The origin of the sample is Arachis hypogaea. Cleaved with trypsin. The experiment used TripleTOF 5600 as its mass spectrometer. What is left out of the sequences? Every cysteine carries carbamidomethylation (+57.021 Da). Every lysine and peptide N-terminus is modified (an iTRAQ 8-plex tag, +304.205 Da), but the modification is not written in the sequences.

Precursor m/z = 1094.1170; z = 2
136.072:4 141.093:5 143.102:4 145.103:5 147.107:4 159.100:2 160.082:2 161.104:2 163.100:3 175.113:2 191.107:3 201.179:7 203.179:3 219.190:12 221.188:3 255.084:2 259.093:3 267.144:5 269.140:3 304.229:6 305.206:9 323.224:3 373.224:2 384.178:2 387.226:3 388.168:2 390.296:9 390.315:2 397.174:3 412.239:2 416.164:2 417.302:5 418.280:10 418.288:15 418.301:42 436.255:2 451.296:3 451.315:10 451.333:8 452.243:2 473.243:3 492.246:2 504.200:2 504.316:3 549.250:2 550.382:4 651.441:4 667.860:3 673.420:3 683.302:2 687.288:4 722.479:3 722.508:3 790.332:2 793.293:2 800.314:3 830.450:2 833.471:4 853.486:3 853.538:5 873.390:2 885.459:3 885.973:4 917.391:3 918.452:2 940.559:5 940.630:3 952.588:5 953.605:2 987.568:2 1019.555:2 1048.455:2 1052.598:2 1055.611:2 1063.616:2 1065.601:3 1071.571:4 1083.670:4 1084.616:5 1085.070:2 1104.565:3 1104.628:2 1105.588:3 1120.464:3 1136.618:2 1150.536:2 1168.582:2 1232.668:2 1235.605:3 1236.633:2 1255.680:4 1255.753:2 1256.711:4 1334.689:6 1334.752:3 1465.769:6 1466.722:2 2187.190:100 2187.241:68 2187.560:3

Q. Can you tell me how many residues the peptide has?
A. It has 15 residues.

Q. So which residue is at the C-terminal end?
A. Lysine (K).

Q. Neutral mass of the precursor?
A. Computed: 2186.219 Da. Method: (m/z − 1.00728) × 2.

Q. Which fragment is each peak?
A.
y1 451.315
y2 550.382
y3 651.441
y4 722.479
y6 952.588
y9 1255.680
y14(2+) 885.459
b1 418.301
b4 673.420
b5 833.471
b8 1104.565
b9 1235.605
b10 1334.689
y7-H2O 1065.601
a1 390.296
precursor 2187.190

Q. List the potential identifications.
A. LPSACVGDMVMATVK, probability 99%

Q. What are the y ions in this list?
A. y1, y2, y3, y4, y6, y9 and y14.

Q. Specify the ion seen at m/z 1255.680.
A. m/z 1255.680 is due to y9, that is, the last 9 residues (GDMVMATVK), charge 1+.